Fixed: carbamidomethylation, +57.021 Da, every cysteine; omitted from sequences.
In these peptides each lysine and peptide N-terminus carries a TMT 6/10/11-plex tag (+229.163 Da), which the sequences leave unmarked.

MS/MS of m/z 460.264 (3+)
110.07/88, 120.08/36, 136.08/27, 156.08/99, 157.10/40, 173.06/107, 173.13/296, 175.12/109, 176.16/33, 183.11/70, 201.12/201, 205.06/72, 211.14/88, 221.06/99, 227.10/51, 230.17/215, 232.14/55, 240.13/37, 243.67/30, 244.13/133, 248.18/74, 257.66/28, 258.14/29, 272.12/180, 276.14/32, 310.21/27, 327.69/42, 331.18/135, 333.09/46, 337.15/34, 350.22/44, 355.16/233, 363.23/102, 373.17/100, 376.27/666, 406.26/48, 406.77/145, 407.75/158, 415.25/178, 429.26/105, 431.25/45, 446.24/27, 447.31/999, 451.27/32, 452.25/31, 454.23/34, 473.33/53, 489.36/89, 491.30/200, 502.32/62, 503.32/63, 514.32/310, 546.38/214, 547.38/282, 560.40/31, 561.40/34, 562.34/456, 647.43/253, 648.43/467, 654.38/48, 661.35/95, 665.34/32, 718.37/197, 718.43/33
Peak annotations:
m/z 376.27: y1+
m/z 491.30: y2+
m/z 562.34: y3+
m/z 718.43: y5+
m/z 415.25: b2+
m/z 514.32: b3+
m/z 661.35: b4+
m/z 718.37: b5+
m/z 654.38: b5-CH4SO+
m/z 230.17: whole tag
Peptide call: NAVM(ox)GVADK [very high, 99%]
Mods: oxidation on M4
Measured neutral mass: 1377.770 Da
Residues the ladder does not order: N1-A2

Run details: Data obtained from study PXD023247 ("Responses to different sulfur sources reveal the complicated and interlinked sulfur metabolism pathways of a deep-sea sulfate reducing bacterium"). The sample is from Oceanidesulfovibrio marinus. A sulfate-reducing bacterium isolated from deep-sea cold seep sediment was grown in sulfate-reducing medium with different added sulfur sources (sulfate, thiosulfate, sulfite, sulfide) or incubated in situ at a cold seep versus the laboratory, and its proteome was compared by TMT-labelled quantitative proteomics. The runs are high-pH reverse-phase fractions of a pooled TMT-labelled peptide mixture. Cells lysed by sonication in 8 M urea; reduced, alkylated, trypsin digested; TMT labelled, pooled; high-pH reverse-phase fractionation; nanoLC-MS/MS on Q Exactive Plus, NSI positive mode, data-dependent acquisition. Experimental condition: run type: fraction series; strain: CS1; material: cells. The proteins underwent trypsin digestion. Spectra from Q Exactive Plus, fragmentation method HCD.